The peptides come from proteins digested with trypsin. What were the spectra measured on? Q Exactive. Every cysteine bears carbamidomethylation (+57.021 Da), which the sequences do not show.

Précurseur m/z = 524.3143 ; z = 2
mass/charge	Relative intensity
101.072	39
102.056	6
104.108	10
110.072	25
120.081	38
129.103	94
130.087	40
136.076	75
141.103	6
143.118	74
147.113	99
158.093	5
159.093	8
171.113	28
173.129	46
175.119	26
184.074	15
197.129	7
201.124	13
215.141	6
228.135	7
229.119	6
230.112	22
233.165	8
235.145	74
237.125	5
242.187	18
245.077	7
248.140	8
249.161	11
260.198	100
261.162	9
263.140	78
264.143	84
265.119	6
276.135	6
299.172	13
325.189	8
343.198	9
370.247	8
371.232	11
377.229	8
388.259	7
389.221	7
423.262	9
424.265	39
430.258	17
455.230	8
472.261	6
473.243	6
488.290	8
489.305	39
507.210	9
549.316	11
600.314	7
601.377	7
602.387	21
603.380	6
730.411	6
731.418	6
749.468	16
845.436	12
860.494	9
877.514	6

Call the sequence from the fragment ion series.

At charge 2+, a precursor m/z of 524.3143 gives a neutral mass of 1046.614 Da.

y ions: C-terminus first, starting mass water plus a proton (19.018):
y1 147.113: +128.095 = K
y2 260.198: +113.085 = L/I
y3 388.259: +128.061 = Q
y4 489.305: +101.046 = T
y5 602.387: +113.082 = L/I
y6 749.468: +147.081 = F
y7 877.514: +128.046 = Q
Final y -> MH+: 170.11 = possibly A + V, or G + L/I

b series, read from the N-terminus, beginning at a proton (1.007):
b2 171.113: +170.106 = possibly A + V, or G + L/I
b3 299.172: +128.059 = Q

These steps get as far as (170.106 Da)QFLTQLK, leaving the gaps open. L stands for leucine or isoleucine, which have the same mass.

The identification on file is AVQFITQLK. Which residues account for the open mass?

AV accounts for the 170.106 gap (calc. 170.106).
Calculated mass 1046.612 Da; observed 1046.614 Da.

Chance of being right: 99%
Ions assigned:
260.198 → y2
147.113 → y1
129.103 → y1-H2O
143.118 → a2
130.087 → y1-NH3
489.305 → y4
101.072 → imm. Q
120.081 → imm. F
171.113 → b2
602.387 → y5
242.187 → y2-H2O
430.258 → y7-H2O++
749.468 → y6
299.172 → b3
371.232 → y3-NH3
343.198 → ITQ internal
860.494 → y7-NH3
488.290 → VQFI internal
325.189 → ITQ-H2O internal
370.247 → y3-H2O
389.221 → QFI internal
388.259 → y3
877.514 → y7